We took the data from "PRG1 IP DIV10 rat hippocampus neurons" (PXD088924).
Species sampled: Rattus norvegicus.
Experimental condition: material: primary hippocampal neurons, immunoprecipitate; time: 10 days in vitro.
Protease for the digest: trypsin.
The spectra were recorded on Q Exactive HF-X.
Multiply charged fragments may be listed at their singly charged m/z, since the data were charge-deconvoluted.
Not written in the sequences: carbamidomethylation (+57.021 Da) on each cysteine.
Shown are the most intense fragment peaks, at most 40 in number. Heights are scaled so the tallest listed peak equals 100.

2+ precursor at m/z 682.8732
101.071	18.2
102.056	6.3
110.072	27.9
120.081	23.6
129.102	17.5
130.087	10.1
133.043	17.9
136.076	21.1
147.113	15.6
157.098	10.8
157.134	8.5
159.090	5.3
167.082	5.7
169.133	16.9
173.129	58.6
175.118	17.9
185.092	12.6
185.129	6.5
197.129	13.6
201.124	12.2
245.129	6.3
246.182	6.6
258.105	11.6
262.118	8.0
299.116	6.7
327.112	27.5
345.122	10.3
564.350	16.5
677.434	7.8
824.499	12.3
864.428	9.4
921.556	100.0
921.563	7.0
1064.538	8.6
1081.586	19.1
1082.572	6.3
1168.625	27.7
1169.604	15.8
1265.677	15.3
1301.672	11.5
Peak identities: 175.118 -> y1 +R, 564.350 -> y4 +YII, 677.434 -> y5 +I, 824.499 -> y6 +F, 921.556 -> y7 +P, 1081.586 -> y8 +C, 1168.625 -> y9 +S, 1265.677 -> y10 +P, 197.129 -> b2 +VP, 169.133 -> a2, 157.098 -> internal-PS-28, 167.082 -> internal-PS-18, 185.092 -> internal-PS, 245.129 -> internal-PF, 327.112 -> internal-PSC-18, 345.122 -> internal-PSC, 120.081 -> Imm-F, 133.043 -> Imm-C(cam), 136.076 -> Imm-Y
Suggested sequence: VPSCPFIYIIR - very strong
Molecular formula: C65H101N15O15S
Precursor mass error: -0.3 ppm
Bond coverage: 8 of 10
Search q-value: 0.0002
Precursor neutral mass: 1363.732 Da
Residues whose order the peaks leave open: Y8-I10